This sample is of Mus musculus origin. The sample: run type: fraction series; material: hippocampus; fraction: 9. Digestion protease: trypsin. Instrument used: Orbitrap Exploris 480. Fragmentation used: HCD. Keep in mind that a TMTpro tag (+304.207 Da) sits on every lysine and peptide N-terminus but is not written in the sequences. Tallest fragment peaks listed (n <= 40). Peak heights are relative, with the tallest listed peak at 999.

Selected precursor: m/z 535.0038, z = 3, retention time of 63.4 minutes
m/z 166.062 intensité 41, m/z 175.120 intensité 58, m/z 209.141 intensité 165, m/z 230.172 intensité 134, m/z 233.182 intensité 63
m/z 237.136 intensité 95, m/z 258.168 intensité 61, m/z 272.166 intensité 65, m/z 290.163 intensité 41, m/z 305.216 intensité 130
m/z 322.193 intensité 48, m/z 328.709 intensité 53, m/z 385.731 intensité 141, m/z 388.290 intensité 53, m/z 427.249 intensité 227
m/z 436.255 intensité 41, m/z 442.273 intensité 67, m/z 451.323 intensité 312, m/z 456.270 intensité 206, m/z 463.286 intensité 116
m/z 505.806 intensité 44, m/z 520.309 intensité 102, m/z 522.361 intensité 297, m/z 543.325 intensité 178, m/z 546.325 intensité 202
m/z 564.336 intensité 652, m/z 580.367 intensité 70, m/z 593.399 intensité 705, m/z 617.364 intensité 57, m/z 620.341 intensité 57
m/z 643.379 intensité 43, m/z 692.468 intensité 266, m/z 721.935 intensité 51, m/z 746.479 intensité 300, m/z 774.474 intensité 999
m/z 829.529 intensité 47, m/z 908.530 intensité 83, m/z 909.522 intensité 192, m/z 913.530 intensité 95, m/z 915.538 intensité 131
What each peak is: {"209.141": "internal HV-CO", "237.136": "internal HV", "305.216": "cleaved tag", "451.323": "y1", "456.270": "b6 2+", "463.286": "b2", "505.806": "b7 2+", "522.361": "y2", "546.325": "b3-H2O", "564.336": "b3", "593.399": "y3", "643.379": "b4-H2O", "692.468": "y4", "746.479": "a5", "774.474": "b5", "829.529": "y5"}
Peptide matches:
- GTTPLHVAAK (confidence 99%)
PTMs: only the fixed ones | Precursor error: +9.1 ppm | Backbone bonds with an ion: 7 of 9 | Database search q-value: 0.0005 | Protein: ARF GTPase-activating protein GIT1 (Git1, Q68FF6) | Location: 167-176 | Protein's organism: Mus musculus | Precursor neutral mass: 1601.990 Da